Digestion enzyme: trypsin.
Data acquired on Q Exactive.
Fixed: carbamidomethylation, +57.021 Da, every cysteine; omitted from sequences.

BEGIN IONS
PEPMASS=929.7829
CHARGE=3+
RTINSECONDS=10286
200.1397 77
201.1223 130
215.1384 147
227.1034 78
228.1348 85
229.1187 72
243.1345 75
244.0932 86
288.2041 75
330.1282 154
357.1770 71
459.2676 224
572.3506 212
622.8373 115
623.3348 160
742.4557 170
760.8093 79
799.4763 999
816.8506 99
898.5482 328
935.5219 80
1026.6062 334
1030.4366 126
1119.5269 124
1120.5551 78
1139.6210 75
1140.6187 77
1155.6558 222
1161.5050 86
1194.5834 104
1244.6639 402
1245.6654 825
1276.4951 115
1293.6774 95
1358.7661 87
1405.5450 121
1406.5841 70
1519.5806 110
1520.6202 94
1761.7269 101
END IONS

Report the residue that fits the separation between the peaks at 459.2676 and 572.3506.
Spacing 113.0830 -> leucine or isoleucine (L/I), residue mass 113.0841.

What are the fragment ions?
288.2041 → y2+
459.2676 → y4+
572.3506 → y5+
742.4557 → y7+
799.4763 → y8+
898.5482 → y9+
1026.6062 → y10+
1155.6558 → y11+
201.1223 → b2+
1030.4366 → b9+
1161.5050 → b10+
1276.4951 → b11+
1405.5450 → b12+
1519.5806 → b13+
816.8506 → b14++
1761.7269 → b15+
200.1397 → NL-CO internal
215.1384 → LE-CO internal
228.1348 → NL internal
243.1345 → LE internal
244.0932 → EN internal
357.1770 → ENL internal

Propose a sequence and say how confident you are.
VTDDARENEMDENLEQVGGIIGNLR (firm)

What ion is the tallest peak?
The ion y8+ gives the peak at m/z 799.4763; it corresponds to the last 8 residues (GGIIGNLR), charge 1+.

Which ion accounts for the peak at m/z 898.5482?
Ion y9+ is the peak at m/z 898.5482: the last 9 residues (VGGIIGNLR), charge 1+.